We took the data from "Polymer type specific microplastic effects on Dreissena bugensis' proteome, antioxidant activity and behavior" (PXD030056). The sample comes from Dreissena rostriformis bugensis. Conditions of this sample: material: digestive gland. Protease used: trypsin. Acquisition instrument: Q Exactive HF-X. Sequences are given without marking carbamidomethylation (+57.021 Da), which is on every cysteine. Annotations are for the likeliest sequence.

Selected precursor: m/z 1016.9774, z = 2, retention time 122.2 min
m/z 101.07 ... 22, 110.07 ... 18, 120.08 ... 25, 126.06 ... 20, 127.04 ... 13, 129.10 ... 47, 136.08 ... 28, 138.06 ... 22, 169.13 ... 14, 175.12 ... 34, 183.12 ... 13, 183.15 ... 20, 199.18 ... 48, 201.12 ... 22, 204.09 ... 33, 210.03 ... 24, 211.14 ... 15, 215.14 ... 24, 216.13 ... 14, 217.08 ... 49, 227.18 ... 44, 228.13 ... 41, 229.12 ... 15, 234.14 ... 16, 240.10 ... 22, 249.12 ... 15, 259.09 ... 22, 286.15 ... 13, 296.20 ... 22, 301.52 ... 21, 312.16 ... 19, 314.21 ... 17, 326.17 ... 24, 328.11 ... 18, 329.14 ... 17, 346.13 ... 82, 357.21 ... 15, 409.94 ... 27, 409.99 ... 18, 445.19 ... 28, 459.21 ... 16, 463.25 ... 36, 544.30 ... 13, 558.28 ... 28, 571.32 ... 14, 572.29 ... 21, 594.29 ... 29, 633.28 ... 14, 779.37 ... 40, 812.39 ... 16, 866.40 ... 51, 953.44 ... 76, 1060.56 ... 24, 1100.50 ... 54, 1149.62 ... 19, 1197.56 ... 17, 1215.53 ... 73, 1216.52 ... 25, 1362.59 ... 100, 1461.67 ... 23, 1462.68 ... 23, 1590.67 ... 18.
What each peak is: 234.14 y2, 463.25 y4, 594.29 y5, 779.37 y7, 866.40 y8, 953.44 y9, 1100.50 y10, 1215.53 y11, 1362.59 y12, 1461.67 y13, 227.18 b2, 314.21 b3, 572.29 b5, 129.10 y1-18, 216.13 y2-18, 296.20 b3-18, 199.18 a2, 544.30 a5, 328.11 int(SEE-18), 346.13 int(SEE), 445.19 int(SEEV), 459.21 int(LSEE), 101.07 imm. Q, 120.08 imm. F
Call: LLSEEVFDFSSGQMTQSK (confidence 99%)
PTMs: none
Cleavages seen: 12 of 17
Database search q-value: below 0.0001
Protein: Exportin-1 (DPMN_071396, A0A9D4BW74)
Protein positions: 168-185
Precursor neutral mass: 2031.940 Da
Order taken from the database: G12-Q13, T15-Q16, S17-K18